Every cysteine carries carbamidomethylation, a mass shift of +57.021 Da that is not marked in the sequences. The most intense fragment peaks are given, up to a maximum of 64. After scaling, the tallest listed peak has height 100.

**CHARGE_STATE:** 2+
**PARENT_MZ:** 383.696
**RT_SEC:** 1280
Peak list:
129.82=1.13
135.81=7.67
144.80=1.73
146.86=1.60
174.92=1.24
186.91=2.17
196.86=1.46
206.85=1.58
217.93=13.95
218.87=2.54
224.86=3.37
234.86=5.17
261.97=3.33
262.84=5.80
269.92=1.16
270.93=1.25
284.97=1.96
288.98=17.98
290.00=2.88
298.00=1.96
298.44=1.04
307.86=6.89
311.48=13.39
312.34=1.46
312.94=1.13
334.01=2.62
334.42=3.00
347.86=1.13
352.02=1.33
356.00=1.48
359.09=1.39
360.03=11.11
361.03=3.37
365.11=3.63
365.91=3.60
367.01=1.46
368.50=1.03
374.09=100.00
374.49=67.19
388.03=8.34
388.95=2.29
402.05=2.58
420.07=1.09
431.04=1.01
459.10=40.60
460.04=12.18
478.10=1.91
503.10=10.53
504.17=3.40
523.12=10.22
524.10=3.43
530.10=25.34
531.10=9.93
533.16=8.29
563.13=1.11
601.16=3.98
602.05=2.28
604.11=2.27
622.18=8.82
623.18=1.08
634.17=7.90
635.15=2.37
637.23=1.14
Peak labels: parent-H2O^2+ = 374.49, y4 = 459.10, y2 = 288.98, y5^2+ = 311.48, y5 = 622.18, b3 = 307.86, b4 = 365.11, y3 = 402.05, y5 isotope = 623.18
Plausible peptides: {"SGYGLNR": "fairly confident"}
Mods: none; Chemical formula: C32H51N11O11; Monoisotopic mass: 765.3770 Da; Explained intensity: 34%; Bonds covered: 4 of 6; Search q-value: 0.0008; Residues whose order the peaks leave open: S1-G2, N6-R7

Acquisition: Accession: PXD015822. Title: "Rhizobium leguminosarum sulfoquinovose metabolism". Organism: Rhizobium cf. leguminosarum. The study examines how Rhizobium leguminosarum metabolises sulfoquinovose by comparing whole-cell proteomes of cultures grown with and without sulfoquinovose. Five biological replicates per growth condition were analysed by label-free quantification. Experimental condition: material: whole cell lysate; treatment: sulfoquinovose. The digesting enzyme was trypsin. For these measurements the instrument was LTQ Orbitrap Elite and fragmentation was done by CID. Fragment tolerance: 0.5 m/z.